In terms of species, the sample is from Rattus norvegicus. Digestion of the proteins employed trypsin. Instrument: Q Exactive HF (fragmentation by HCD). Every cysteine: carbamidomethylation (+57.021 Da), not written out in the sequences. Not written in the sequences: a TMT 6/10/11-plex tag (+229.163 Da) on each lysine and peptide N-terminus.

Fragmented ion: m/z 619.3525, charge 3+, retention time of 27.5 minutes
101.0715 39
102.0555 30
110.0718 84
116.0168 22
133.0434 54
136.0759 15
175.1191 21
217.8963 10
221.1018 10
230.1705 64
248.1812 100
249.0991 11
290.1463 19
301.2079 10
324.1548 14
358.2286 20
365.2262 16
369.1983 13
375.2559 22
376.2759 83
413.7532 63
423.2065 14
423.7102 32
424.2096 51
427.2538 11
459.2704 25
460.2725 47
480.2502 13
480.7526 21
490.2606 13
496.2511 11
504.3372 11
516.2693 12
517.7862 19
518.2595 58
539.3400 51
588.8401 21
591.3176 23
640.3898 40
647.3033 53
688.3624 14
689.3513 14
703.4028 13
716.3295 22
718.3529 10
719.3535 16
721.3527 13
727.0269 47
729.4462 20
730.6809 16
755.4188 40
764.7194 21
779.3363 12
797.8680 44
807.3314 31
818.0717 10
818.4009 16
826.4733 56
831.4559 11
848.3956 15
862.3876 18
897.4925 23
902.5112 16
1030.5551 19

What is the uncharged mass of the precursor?
Subtract 1.00728 from the m/z and multiply the result by 3: 1855.036 Da.

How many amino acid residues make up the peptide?
Length: 12 residues.

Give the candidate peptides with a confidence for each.
TQPFQAQPPQQK
Estimated probability: 95%

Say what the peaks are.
{"y1": 376.2759, "y2": 504.3372, "y4": 729.4462, "y4^2": 365.2262, "y5^2": 413.7532, "b2": 459.2704, "b4": 703.4028, "b5": 831.4559, "b7": 1030.5551, "Imm-Q": 101.0715, "tag ion": 230.1705}

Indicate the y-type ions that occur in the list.
y1, y2, y4 and y5.

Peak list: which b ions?
b2, b4, b5 and b7.